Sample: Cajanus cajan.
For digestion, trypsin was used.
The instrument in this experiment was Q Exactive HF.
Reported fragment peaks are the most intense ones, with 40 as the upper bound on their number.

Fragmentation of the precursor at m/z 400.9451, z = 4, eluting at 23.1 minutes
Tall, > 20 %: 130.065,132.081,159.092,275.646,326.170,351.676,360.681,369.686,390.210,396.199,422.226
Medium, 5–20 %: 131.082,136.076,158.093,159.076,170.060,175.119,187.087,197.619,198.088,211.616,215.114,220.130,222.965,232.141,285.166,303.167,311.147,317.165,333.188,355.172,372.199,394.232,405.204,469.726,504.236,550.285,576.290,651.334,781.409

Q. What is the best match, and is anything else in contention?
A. RAGHQTSAESWGTGR, probability 99%

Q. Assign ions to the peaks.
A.
internal SA-28	131.082
y1-17	158.093
internal SA	159.076
Imm-W	159.092
y1	175.119
b4^2+	211.616
y2-17	215.114
y2	232.141
b5^2+	275.646
b3	285.166
b6-18^2+	317.165
b6^2+	326.170
y3	333.188
b7-18^2+	360.681
b7^2+	369.686
y4-18	372.199
y4	390.210
a4	394.232
b8-18^2+	396.199
b8^2+	405.204
b4	422.226
b9^2+	469.726
b10-18^2+	504.236
b5	550.285
y5	576.290
b6	651.334

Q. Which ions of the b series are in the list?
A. b3, b4, b5, b6, b7, b8 and b9.

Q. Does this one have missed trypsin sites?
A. The sequence shows 1: after R1.

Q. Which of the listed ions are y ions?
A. y1, y2, y3, y4 and y5.

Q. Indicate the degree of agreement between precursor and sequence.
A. That is an error of +0.7 ppm, since the calculated m/z is 400.9448.